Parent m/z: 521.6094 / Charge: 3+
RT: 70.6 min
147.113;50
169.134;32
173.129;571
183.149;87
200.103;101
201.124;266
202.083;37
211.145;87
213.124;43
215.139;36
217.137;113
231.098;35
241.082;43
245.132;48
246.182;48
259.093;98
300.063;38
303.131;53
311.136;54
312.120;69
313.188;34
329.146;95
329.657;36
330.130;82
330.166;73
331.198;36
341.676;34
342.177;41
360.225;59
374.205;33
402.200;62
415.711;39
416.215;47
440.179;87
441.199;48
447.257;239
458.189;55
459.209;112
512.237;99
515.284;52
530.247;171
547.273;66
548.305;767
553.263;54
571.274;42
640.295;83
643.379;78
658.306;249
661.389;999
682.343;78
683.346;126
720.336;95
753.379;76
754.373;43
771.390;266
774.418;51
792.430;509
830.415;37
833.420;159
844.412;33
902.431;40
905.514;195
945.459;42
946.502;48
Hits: {"SLEEAQLMLTSNVK": "99%"}
PTMs: none; Formula: C66H115N17O24S; Matched intensity: 81%; Observed mass: 1561.806 Da; Order taken from the database: S1-L2
Peak annotations:
y1 147.113
y2 246.182
y3 360.225
y4 447.257
y5 548.305
y6 661.389
y6++ 331.198
y7 792.430
y8 905.514
b2 201.124
b3 330.166
b4 459.209
b5 530.247
b6 658.306
b7 771.390
b8 902.431
y6-H2O 643.379
y7-H2O 774.418
b4-H2O 441.199
b5-H2O 512.237
b6-H2O 640.295
b7-H2O 753.379
a2 173.129
internal-AQ 200.103
internal-SN 202.083
internal-LT 215.139
internal-LM-CO 217.137
internal-EE-CO 231.098
internal-EE-H2O 241.082
internal-LM 245.132
internal-EE 259.093
internal-TSN 303.131
internal-EAQ-H2O 311.136
internal-EEA-H2O 312.120
internal-AQL 313.188
internal-EAQ 329.146
internal-EEA 330.130
internal-TSNV 402.200
internal-LTSN 416.215
internal-EEAQ 458.189

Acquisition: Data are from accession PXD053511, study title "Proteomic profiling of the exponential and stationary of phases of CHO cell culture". Taxon: Cricetulus griseus. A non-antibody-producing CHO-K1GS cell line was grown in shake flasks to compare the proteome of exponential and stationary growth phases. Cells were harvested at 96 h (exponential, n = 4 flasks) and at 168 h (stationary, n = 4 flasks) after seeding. Sample details: strain: CHO-K1GS (non-antibody producing); material: cell pellet; medium: CD FortiCHO with 4 mM L-glutamine; treatment: cycloheximide before harvest; dose: 100 µg/ml for 5 min; time: 96 h (exponential phase). Digestion enzyme: trypsin. Spectra were recorded on Orbitrap Eclipse using HCD fragmentation.